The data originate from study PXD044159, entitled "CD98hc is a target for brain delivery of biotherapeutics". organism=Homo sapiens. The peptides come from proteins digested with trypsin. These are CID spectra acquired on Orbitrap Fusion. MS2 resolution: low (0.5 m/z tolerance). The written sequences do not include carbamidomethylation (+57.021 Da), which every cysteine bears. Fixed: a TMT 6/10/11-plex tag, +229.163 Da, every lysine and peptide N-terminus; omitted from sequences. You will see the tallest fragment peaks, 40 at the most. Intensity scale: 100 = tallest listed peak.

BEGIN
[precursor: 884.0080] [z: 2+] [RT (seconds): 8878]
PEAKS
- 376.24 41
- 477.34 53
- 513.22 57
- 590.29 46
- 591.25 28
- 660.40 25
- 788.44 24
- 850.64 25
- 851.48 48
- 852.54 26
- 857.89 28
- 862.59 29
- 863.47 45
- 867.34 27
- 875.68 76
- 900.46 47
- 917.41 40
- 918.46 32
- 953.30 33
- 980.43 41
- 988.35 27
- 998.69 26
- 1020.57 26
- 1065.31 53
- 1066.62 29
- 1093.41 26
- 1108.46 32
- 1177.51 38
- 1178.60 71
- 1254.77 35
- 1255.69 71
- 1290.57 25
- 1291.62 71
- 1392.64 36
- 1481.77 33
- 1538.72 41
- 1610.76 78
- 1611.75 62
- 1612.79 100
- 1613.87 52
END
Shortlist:
* GPEFQEFLLTK	secure, 99%
Calculated mass: 1766.0020 Da; Precursor mass error: -0.3 ppm; Matched intensity: 24%; Bonds covered: 7 of 10; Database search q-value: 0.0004; Order not shown by the fragments: G1-E3, F7-L8
Ions assigned:
m/z 376.24: y1
m/z 477.34: y2
m/z 513.22: b3
m/z 590.29: y3
m/z 660.40: b4
m/z 788.44: b5
m/z 850.64: y5
m/z 917.41: b6
m/z 1177.51: b8
m/z 1254.77: y8
m/z 1290.57: b9